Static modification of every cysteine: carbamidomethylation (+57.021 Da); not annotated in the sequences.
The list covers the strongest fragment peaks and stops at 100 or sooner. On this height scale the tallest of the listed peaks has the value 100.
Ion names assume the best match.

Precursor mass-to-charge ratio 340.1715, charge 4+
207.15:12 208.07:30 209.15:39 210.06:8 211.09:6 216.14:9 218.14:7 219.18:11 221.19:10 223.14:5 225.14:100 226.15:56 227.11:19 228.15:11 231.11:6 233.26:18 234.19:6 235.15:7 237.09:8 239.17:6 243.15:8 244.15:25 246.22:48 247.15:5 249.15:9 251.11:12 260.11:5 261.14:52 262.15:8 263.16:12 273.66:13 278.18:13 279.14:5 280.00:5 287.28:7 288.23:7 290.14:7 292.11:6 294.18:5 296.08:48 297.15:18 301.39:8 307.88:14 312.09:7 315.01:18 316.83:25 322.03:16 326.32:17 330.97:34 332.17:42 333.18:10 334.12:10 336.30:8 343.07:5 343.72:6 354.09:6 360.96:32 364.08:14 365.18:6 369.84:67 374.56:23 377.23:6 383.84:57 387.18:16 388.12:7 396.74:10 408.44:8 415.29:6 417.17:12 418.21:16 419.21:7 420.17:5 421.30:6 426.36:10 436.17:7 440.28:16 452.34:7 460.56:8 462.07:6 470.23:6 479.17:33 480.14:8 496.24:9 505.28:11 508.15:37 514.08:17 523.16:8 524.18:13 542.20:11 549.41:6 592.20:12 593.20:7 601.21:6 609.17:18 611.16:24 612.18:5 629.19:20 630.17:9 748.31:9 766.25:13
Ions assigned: {"261.14": "y2", "332.17": "y3", "479.17": "y4", "225.14": "b2", "296.08": "b3", "542.20": "b5", "629.19": "b6", "766.25": "b7", "383.84": "b7^2", "440.28": "b8^2", "243.15": "y2-H2O", "524.18": "b5-H2O", "748.31": "b7-H2O", "244.15": "y2-NH3 or y6^3", "480.14": "y4 13C", "630.17": "b6 13C"}
Putative peptide: SHAYT(-18.01)SHLFANK
P(correct): 0.75
Not ruled out: SHAYTS(-18.01)HLFANK (0.05)
Measured neutral mass: 1356.657 Da

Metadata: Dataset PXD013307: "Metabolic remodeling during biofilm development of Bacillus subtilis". The sample is from Bacillus subtilis subsp. subtilis NCIB 3610 = ATCC 6051 = DSM 10. Digest: trypsin. Dissociation method: HCD. Fragment m/z values are accurate only to about 0.5.